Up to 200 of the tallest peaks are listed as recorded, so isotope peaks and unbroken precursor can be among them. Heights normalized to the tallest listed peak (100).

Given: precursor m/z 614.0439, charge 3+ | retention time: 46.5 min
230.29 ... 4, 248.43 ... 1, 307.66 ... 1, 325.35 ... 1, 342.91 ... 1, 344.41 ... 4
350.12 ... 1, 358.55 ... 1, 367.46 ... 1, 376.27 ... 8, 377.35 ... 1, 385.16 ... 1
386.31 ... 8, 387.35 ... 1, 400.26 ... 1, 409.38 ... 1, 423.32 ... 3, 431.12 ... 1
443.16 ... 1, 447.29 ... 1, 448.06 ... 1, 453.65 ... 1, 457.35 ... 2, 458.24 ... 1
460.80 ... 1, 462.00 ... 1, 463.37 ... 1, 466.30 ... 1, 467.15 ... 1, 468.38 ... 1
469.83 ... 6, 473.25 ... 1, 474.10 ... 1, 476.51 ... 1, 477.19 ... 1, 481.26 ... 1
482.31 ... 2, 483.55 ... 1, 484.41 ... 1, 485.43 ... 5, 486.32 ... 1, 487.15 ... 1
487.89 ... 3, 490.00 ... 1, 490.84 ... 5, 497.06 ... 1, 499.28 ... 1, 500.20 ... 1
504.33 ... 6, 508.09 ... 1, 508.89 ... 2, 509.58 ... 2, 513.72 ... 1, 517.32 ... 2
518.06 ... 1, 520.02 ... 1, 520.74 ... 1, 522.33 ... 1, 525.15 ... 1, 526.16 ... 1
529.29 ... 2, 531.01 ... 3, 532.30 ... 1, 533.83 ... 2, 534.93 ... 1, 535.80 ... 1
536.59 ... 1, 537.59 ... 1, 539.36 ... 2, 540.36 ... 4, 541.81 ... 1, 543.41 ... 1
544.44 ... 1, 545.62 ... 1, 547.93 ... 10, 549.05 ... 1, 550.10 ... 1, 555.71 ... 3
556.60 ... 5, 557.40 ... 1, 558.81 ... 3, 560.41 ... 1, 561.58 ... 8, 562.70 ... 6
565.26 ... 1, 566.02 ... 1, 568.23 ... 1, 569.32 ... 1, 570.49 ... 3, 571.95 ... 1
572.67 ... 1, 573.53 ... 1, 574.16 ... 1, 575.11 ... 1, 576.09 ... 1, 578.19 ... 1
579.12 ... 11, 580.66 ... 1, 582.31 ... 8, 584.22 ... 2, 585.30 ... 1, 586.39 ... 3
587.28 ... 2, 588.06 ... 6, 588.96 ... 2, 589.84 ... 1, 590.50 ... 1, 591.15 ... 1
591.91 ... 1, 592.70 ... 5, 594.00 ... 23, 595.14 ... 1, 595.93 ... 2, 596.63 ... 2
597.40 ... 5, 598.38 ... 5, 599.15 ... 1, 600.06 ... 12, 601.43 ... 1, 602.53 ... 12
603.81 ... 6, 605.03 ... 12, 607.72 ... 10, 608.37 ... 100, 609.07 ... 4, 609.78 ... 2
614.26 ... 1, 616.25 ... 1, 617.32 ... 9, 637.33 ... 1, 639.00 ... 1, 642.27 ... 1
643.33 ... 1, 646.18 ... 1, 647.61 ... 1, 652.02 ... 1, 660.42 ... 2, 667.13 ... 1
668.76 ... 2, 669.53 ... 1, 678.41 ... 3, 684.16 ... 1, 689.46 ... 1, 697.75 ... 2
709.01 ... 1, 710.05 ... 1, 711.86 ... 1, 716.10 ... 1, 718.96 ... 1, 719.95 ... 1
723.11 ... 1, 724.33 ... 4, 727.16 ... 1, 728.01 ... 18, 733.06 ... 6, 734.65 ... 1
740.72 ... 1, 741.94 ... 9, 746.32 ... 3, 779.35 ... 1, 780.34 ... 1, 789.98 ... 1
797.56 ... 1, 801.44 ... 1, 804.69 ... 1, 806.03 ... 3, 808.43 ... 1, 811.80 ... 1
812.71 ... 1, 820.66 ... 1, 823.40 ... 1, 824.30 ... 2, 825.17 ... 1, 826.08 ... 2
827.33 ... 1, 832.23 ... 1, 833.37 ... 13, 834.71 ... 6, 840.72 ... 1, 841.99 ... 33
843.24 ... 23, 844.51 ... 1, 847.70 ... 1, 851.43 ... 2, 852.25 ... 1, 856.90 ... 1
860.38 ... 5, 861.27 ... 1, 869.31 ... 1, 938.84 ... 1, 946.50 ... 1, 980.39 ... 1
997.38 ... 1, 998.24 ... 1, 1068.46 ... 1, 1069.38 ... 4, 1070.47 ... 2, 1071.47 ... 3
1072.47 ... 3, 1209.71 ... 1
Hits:
1) [TMT6plex]-RVEPLRNELQK[TMT6plex] (99%)
Theoretical neutral mass: 1839.1096 Da | Precursor mass error: +0.1 ppm | Share of listed intensity explained: 36% | Bond coverage: 8 of 10 | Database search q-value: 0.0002 | Protein match: Cytoplasmic dynein 1 heavy chain 1 (Dync1h1, Q9JHU4) | Organism: Mus musculus | Observed mass: 1839.110 Da
Annotation: 376.27: y1 | 377.35: y1 isotope | 386.31: b1 | 387.35: b1 isotope | 457.35: a2 | 485.43: b2 | 486.32: b2 isotope | 490.84: b6++ | 504.33: y2 | 508.89: y6++ | 547.93: b7++ | 586.39: a3 | 597.40: b3-NH3 | 605.03: y8-H2O++ | 608.37: precursor-H2O+++ | 617.32: y3 | 678.41: y9++ | 728.01: y10++ | 733.06: b10++ | 746.32: y4 | 860.38: y5 | 861.27: y5 isotope

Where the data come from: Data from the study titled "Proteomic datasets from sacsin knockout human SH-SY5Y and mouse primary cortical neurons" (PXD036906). The sample material stems from Mus musculus. Protease used: trypsin. The method of fragmentation was CID. Fragment tolerance: 0.5 m/z.